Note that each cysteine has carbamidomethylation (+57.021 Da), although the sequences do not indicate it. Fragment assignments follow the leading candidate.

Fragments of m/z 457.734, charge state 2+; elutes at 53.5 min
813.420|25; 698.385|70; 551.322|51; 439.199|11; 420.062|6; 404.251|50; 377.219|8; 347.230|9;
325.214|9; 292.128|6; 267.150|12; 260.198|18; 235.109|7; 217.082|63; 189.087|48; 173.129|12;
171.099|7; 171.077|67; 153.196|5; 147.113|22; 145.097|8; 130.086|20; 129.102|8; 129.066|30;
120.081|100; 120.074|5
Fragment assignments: 120.081 [immonium F], 129.102 [y(1)-H2O], 130.086 [y(1)-NH3], 147.113 [y(1)], 189.087 [a(2)], 217.082 [b(2)], 260.198 [y(2)], 292.128 [internal FGS], 347.230 [y(3)], 404.251 [y(4)], 439.199 [internal FFGS], 551.322 [y(5)], 698.385 [y(6)], 813.420 [y(7)]
Assignment: TDFFGSIK
Match probability: 0.99
Modifications: none
Molecular formula: C43H63N9O13
Monoisotopic mass: 913.4545 Da
Share of listed intensity explained: 74%
Backbone bonds with an ion: 7 of 7
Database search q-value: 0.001
Neutral mass: 913.453 Da
Residues the ladder does not order: none

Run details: Virions purified by sucrose gradient, lysed in 0.5% SDS at 65°C, TCA precipitated, reduced with DTT, alkylated with iodoacetamide, trypsin digested; nanoLC-MS/MS on EASY-nLC 1200 with Q Exactive Plus, Mascot search. Conditions of this sample: organism: Medusavirus; material: purified virus particles; extract: whole virion proteins, tryptic digest; genome: AP018495. Digestion protease: trypsin. Instrument | Q Exactive Plus.